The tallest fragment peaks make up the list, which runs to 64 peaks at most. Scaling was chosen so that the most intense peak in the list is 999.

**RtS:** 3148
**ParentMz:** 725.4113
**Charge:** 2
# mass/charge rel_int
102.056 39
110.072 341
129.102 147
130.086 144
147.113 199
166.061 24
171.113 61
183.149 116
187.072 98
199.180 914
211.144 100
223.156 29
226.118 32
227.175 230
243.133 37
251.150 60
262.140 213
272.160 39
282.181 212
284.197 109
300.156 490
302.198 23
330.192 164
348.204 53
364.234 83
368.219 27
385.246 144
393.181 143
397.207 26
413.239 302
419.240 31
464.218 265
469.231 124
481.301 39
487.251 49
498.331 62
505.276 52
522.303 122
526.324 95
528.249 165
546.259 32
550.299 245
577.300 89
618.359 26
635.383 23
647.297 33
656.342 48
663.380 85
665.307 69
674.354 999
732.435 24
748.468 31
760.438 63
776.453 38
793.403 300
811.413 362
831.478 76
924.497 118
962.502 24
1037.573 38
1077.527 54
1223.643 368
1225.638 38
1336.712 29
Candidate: IIGELIHPIAMDK (confidence 99%)
Molecular formula: C66H112N16O18S; Backbone bonds with an ion: 11 of 12; Order not fixed by the main ion series: none
Annotated peaks:
* 147.113 = y1
* 262.140 = y2
* 393.181 = y3
* 464.218 = y4
* 577.300 = y5
* 674.354 = y6
* 811.413 = y7
* 924.497 = y8
* 1037.573 = y9
* 1223.643 = y11
* 227.175 = b2
* 284.197 = b3
* 413.239 = b4
* 526.324 = b5
* 129.102 = y1-18
* 130.086 = y1-17
* 656.342 = y6-18
* 793.403 = y7-18
* 397.207 = y7-18^2+
* 199.180 = a2
* 385.246 = a4
* 498.331 = a5
* 171.113 = internal-IG
* 183.149 = internal-PI-28
* 187.072 = internal-GE
* 211.144 = internal-PI
* 223.156 = internal-IH-28
* 243.133 = internal-EL
* 251.150 = internal-IH
* 282.181 = internal-PIA
* 300.156 = internal-IGE
* 348.204 = internal-IHP
* 364.234 = internal-LIH
* 419.240 = internal-HPIA
* 528.249 = internal-PIAMD
* 102.056 = imm. E
* 110.072 = imm. H

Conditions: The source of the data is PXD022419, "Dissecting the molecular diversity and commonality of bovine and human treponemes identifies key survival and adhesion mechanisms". For digestion, trypsin was used. Acquired on Q Exactive.